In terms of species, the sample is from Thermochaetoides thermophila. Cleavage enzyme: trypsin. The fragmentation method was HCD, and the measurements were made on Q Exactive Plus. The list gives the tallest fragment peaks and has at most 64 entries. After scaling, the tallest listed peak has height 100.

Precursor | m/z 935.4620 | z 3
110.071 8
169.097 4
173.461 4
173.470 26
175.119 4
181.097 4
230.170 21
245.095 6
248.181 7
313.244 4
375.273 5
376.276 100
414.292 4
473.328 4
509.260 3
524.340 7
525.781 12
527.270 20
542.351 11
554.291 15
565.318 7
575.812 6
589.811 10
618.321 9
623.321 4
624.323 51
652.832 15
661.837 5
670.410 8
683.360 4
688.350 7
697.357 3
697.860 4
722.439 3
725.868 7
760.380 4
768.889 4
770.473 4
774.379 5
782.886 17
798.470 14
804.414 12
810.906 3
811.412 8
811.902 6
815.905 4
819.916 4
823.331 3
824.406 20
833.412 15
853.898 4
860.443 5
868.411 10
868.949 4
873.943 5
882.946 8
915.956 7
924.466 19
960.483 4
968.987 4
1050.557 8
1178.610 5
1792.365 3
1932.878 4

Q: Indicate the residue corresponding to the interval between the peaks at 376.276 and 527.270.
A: The gap comes to 150.994. The residue that fits is cysteine (C) with trioxidation, residue mass 150.994.

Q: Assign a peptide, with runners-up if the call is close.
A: [+229.1629]-ALGAQQHDGAGSAGNTVTAPM[+15.9949]PC[+47.9847]K[+229.1629]
Confidence: 90%
Not ruled out: -

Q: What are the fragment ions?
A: 376.276 (y1), 624.323 (y3), 230.170 (cleaved tag), 527.270 (y2), 824.406 (b16-H2O^2), 924.466 (b18-H2O^2), 782.886 (b15^2), 554.291 (b9^2), 652.832 (b12-H2O^2), 833.412 (b16^2), 798.470 (b6), 804.414 (y5-CH4SO), 525.781 (b8^2), 542.351 (b4), 868.411 (y5), 589.811 (b10^2), 618.321 (b11^2), 670.410 (b5), 1050.557 (b8), 110.071 (imm H), 882.946 (b17^2), 688.350 (b13-H2O^2), 725.868 (b14^2), 524.340 (b4-H2O), 245.095 (internal PM[+15.9949]), 661.837 (b12^2), 873.943 (b17-H2O^2), 1178.610 (b10), 774.379 (b15-NH3^2), 960.483 (b19-NH3^2), 414.292 (b2), 968.987 (b19^2), 770.473 (a6), 697.860 (b13^2 iso1), 169.097 (internal AP), 509.260 (y2-H2O), 697.357 (b13^2)